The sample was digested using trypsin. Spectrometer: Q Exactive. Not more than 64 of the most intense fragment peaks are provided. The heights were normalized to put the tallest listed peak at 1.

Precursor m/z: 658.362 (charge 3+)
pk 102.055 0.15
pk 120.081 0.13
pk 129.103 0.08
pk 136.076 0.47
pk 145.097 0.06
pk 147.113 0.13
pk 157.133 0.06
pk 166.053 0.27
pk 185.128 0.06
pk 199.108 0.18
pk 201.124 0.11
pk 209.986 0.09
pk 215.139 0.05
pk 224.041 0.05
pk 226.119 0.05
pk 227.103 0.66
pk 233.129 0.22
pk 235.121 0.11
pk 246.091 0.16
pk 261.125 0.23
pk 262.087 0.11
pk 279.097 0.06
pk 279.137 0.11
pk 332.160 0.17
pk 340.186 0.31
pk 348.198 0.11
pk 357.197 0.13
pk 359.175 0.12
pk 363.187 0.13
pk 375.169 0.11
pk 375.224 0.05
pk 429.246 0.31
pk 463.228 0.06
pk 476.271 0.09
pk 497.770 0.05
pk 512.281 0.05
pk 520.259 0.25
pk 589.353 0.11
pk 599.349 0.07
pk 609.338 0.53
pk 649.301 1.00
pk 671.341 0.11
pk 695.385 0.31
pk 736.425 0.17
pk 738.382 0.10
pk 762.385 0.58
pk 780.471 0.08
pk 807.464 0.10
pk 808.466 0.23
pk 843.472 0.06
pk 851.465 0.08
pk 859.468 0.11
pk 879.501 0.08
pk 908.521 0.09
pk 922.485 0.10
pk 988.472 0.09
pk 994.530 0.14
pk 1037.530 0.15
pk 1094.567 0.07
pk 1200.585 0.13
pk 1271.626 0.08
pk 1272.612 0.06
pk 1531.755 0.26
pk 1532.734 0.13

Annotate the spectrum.
mz,ion
102.055,imm(E)
120.081,imm(F)
129.103,y1-H2O
147.113,y1
157.133,a2
185.128,b2
348.198,b6++
363.187,y3
476.271,y4
497.770,b9++
589.353,y5
695.385,b6
736.425,y6
780.471,a7
807.464,y7
808.466,b7
879.501,b8
908.521,y8
994.530,b9
1094.567,y10

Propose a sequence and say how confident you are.
LARPQEIADATAFLLSEK
Match confidence: 99%

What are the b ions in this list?
b2, b6, b7, b8 and b9.

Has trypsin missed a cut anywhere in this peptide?
No missed cleavages.